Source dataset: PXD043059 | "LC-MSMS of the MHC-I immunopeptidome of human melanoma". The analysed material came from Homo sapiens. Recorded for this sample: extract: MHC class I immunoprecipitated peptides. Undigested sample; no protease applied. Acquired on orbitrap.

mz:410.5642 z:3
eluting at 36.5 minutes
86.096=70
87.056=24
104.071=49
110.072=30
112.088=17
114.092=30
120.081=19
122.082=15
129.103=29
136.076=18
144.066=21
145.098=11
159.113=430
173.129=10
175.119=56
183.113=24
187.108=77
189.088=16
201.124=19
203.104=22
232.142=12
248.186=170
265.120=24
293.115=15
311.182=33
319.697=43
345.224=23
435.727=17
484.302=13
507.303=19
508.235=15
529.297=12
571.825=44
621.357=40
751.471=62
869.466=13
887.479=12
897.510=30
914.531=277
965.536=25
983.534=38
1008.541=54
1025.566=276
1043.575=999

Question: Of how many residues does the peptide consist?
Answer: Peptide length = 10 residues.

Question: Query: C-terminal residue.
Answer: Residue: arginine (R).

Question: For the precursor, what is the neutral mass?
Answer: That works out to 1228.671 Da: (m/z − 1.00728) × 3.

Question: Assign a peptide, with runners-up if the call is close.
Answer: SVEYIHRIGR (0.99)

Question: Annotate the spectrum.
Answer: 1043.58 [y8], 159.11 [a2], 914.53 [y7], 1025.57 [y8-H2O], 187.11 [b2], 86.10 [imm L/I], 751.47 [y6], 175.12 [y1], 571.83 [y9²⁺], 319.70 [y5²⁺], 621.36 [y5-NH3], 311.18 [y5-NH3²⁺], 110.07 [imm H], 897.51 [y7-NH3], 265.12 [int EY-CO], 345.22 [y3], 136.08 [imm Y], 112.09 [imm R-NH3], 293.12 [int EY], 484.30 [y4-NH3], 232.14 [y2]

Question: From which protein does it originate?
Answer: Probable ATP-dependent RNA helicase DDX52 (DDX52, Q9Y2R4), residues 493 to 502.

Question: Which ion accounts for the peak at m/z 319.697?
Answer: The ion y5²⁺ accounts for m/z 319.697: the last 5 residues (HRIGR), charge 2+.